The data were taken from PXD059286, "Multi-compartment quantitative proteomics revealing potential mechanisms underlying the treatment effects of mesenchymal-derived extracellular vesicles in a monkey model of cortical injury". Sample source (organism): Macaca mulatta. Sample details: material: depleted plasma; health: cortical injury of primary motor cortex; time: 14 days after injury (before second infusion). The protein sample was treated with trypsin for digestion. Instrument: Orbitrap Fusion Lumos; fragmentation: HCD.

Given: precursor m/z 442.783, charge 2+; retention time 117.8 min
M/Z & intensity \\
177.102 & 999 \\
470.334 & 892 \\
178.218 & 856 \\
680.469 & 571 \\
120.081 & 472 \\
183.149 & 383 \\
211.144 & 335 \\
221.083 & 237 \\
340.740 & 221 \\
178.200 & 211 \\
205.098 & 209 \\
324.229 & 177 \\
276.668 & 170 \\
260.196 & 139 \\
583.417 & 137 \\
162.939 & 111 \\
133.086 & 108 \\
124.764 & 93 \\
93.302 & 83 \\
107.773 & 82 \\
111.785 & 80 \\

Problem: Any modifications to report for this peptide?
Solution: Nope.

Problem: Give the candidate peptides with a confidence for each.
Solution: GFPLPLLK
Confidence in the match: high, 98%
Competing matches: none

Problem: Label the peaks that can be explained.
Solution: 120.08 is Imm-F; 177.10 is a(2); 183.15 is internal PL-CO; 205.10 is b(2); 211.14 is internal PL; 260.20 is y(2); 324.23 is internal LPL; 340.74 is y(6)++; 470.33 is y(4); 583.42 is y(5); 680.47 is y(6)

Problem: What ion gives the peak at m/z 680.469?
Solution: m/z 680.469 corresponds to y(6), i.e. the last 6 residues (PLPLLK), charge 1+.

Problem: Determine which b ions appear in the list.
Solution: b2.

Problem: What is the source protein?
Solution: Lipopolysaccharide-binding protein (LBP, F6T094), residues 447 to 454.

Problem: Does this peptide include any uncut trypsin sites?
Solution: Count: 0.